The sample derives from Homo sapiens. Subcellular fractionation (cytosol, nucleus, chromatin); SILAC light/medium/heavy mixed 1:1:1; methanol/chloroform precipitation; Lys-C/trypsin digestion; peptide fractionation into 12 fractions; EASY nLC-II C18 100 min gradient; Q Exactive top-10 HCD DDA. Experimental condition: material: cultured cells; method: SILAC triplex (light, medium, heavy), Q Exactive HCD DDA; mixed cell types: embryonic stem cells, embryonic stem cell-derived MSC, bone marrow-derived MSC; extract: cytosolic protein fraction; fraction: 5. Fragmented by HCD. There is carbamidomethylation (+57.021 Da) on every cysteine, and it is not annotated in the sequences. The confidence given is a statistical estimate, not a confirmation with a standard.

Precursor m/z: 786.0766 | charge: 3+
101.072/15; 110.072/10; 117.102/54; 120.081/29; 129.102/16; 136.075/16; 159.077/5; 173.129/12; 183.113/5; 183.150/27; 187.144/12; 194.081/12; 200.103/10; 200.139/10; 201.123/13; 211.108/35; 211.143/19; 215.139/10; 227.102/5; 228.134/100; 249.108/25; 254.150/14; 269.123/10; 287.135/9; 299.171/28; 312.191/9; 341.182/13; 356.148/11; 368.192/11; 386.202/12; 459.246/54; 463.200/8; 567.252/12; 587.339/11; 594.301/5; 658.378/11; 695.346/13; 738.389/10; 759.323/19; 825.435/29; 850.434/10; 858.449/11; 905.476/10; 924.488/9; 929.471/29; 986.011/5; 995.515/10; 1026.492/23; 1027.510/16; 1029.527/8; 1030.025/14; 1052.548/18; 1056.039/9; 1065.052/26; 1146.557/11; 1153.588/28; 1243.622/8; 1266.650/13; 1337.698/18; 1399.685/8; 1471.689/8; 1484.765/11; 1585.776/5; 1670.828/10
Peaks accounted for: 249.108 is y2, 459.246 is y4, 587.339 is y5, 658.378 is y6, 858.449 is y8, 995.515 is y9, 1153.588 is y11, 1337.698 is y13, 1484.765 is y14, 850.434 is y16(2+), 929.471 is y18(2+), 986.011 is y19(2+), 1029.527 is y20(2+), 1065.052 is y21(2+), 228.134 is b2, 299.171 is b3, 386.202 is b4, 1056.039 is y21-H2O(2+), 211.108 is b2-NH3, 368.192 is b4-H2O, 200.139 is a2, 159.077 is int AS, 173.129 is int SL-CO, 183.113 is int SL-H2O, 183.150 is int PI-CO, 187.144 is int IT-CO, 200.103 is int QA, 201.123 is int SL, 211.143 is int PI, 215.139 is int IT, 269.123 is int QAS-H2O, 287.135 is int QAS, 312.191 is int PIT, 101.072 is imm Q, 110.072 is imm H, 120.081 is imm F, 1030.025 is y20(2+) isotope
Proposed sequence: VQASLSANTFAITGHAEAKPITE [0.99]
Calculated mass: 2355.2070 Da | Matched intensity: 64% | Bonds covered: 14 of 22 | Taxon: Homo sapiens